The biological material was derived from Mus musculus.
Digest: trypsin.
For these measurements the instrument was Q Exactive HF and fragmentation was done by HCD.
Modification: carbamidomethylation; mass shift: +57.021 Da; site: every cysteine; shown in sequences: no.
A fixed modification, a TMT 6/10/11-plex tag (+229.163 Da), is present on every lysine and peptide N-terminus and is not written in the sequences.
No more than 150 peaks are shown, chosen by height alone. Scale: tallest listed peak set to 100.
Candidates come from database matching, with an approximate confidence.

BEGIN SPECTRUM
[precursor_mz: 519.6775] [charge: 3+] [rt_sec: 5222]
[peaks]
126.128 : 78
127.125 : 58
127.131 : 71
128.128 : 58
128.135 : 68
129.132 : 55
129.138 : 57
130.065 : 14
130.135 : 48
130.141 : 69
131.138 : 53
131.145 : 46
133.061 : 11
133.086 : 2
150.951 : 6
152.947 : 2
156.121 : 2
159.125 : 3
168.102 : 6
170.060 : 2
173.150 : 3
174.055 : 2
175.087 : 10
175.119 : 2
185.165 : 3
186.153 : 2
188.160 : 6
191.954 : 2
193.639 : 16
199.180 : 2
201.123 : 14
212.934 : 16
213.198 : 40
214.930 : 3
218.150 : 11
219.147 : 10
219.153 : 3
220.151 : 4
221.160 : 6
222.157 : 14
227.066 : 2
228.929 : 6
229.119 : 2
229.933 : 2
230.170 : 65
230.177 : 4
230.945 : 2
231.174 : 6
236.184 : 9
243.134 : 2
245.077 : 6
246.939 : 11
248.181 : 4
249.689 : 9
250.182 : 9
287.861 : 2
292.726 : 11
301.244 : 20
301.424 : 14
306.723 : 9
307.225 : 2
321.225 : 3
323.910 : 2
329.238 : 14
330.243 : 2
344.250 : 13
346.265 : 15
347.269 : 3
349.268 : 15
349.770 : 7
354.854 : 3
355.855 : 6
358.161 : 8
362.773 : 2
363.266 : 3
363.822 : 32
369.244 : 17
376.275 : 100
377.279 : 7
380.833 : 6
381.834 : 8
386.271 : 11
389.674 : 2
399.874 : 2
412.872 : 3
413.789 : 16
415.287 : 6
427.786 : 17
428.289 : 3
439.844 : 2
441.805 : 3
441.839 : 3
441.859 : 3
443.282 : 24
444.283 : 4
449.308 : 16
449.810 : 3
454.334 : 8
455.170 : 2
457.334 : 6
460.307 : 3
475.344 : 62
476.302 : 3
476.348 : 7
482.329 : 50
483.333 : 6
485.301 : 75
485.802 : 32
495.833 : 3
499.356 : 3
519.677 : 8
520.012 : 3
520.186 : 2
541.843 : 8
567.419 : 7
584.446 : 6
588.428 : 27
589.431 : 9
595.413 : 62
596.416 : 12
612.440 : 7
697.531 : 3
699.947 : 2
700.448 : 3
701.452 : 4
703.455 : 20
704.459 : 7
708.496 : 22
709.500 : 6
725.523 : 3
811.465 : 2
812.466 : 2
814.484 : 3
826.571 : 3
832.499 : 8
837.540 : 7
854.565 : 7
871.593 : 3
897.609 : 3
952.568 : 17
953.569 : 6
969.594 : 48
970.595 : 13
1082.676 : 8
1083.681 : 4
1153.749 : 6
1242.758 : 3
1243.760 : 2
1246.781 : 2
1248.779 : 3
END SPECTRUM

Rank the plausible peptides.
1. RLLLEDLVK, 0.99

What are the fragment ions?
126.128  reporter
127.125  reporter
127.131  reporter
128.128  reporter
128.135  reporter
129.132  reporter
129.138  reporter
130.135  reporter
130.141  reporter
131.138  reporter
131.145  reporter
193.639  b1^2
201.123  internal DL-28
227.066  internal ED-18
229.119  internal DL
230.170  tag ion
231.174  tag ion M+1
243.134  internal LE
245.077  internal ED
250.182  b2^2
306.723  b3^2
307.225  b3^2 M+1
358.161  internal LED
363.266  b4^2
376.275  y1
377.279  y1 M+1
386.271  b1
427.786  b5^2
428.289  b5^2 M+1
457.334  y2-18
475.344  y2
476.348  y2 M+1
482.329  b2-17
483.333  b2-17 M+1
485.301  b6^2
485.802  b6^2 M+1
499.356  b2
519.677  precursor^3
520.012  precursor^3 M+1
541.843  b7^2
584.446  a3
588.428  y3
589.431  y3 M+1
595.413  b3-17
596.416  b3-17 M+1
612.440  b3
697.531  a4
703.455  y4
704.459  y4 M+1
708.496  b4-17
709.500  b4-17 M+1
725.523  b4
814.484  y5-18
826.571  a5
832.499  y5
837.540  b5-17
854.565  b5
952.568  b6-17
953.569  b6-17 M+1
969.594  b6
970.595  b6 M+1
1082.676  b7
1083.681  b7 M+1
1153.749  y8-18

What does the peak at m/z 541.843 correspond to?
Assignment for m/z 541.843: b7^2, i.e. the first 7 residues (RLLLEDL), charge 2+.

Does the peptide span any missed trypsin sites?
1 in total, after R1.